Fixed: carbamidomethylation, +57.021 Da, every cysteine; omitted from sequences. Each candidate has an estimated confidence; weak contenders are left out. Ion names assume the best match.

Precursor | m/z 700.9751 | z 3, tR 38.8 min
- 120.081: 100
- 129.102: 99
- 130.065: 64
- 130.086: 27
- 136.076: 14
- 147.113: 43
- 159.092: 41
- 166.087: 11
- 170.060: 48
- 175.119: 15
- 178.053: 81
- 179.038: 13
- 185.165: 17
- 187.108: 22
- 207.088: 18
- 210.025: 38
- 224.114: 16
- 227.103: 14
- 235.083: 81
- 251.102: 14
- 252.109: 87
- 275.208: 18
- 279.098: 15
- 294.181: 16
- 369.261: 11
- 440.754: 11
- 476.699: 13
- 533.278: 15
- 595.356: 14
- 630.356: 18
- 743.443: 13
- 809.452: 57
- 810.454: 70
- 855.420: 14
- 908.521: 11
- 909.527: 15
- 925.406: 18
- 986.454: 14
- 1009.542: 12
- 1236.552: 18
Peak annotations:
m/z 147.113: y1 +K
m/z 294.181: y2 +F
m/z 855.420: y6
m/z 986.454: y7 +M
m/z 1236.552: y9 +SY
m/z 925.406: y14 2+
m/z 252.109: b2 +NH
m/z 476.699: b8 2+
m/z 129.102: y1-H2O
m/z 130.086: y1-NH3
m/z 235.083: b2-NH3
m/z 224.114: a2
m/z 227.103: internal PE
m/z 251.102: internal SY
m/z 120.081: imm F
m/z 136.076: imm Y
m/z 159.092: imm W
Top candidate: NHPESYHSYMWNNFFK - 0.90
Modified residues: none
Formula: C98H125N25O26S
Species: Homo sapiens
Measured neutral mass: 2099.903 Da
Order not shown by the fragments: N1-H2, P3-H7, W11-F14

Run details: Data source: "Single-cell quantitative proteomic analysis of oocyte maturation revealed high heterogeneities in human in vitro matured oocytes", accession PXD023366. The biological material was derived from Homo sapiens. Single oocytes lysed in RapiGest, reduced with DTT, alkylated with iodoacetamide, digested with trypsin, desalted on StageTips; label-free LC-MS/MS on a Q Exactive HF. Sample details: material: oocyte (single cell); time: metaphase II; treatment: in vivo maturation. The digesting enzyme was trypsin. The peptide ions were fragmented by HCD; the mass spectrometer was Q Exactive HF.